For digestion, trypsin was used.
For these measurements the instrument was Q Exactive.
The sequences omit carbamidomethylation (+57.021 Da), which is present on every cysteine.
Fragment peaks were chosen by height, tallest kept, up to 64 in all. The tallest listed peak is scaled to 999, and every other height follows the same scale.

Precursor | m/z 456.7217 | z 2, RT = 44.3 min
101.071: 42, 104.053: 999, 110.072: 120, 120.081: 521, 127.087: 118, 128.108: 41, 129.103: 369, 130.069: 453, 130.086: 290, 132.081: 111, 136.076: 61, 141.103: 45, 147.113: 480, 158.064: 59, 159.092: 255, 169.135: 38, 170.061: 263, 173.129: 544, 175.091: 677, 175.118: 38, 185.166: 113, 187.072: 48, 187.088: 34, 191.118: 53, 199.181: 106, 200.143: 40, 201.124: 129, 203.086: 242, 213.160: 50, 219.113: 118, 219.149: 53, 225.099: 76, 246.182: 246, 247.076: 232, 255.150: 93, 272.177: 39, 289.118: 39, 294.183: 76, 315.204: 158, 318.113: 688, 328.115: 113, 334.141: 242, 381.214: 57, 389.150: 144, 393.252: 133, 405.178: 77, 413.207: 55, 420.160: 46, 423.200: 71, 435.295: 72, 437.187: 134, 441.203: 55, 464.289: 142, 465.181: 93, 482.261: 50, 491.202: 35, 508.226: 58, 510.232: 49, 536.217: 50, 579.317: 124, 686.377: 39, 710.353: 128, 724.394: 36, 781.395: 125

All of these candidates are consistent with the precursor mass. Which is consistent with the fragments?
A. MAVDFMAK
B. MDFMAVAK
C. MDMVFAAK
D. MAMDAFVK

D. Matched b and y ion counts: 4 for A, 3 for B, 3 for C and 8 for D.

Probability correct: 0.99
Identified fragments: 104.053 -> imm M | 318.113 -> internal AMD | 175.091 -> a2+ | 120.081 -> imm F | 147.113 -> y1+ | 129.103 -> y1-H2O+ | 130.086 -> y1-NH3+ | 246.182 -> y2+ | 203.086 -> b2+ | 334.141 -> internal DAF | 389.150 -> internal AMDA | 464.289 -> y4+ | 393.252 -> y3+ | 710.353 -> y6+ | 781.395 -> y7+ | 579.317 -> y5+ | 465.181 -> internal MDAF